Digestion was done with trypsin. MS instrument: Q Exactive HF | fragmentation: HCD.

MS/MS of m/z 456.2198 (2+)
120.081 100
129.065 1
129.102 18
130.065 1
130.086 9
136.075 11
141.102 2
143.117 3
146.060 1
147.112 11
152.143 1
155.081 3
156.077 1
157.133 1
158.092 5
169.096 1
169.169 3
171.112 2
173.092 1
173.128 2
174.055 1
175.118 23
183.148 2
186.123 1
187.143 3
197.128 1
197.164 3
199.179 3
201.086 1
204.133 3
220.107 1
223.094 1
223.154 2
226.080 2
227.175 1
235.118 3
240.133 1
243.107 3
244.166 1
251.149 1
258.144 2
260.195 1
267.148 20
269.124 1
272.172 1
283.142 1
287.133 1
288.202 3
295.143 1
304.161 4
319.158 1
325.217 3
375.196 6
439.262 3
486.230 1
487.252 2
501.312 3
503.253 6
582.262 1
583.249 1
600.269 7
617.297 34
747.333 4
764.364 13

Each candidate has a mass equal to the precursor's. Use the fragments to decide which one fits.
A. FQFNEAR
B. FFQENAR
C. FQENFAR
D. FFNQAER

Choice D (FFNQAER). Counting the matched b and y ions gives 3 for A, 4 for B, 2 for C and 7 for D.

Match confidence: 99%
Annotated peaks: 120.08 F immonium; 158.09 y1-NH3; 173.09 int(AE-CO); 175.12 y1; 201.09 int(AE); 243.11 int(NQ); 267.15 a2; 287.13 y2-NH3; 295.14 b2; 304.16 y2; 375.20 y3; 486.23 y4-NH3; 503.25 y4; 600.27 y5-NH3; 617.30 y5; 747.33 y6-NH3; 764.36 y6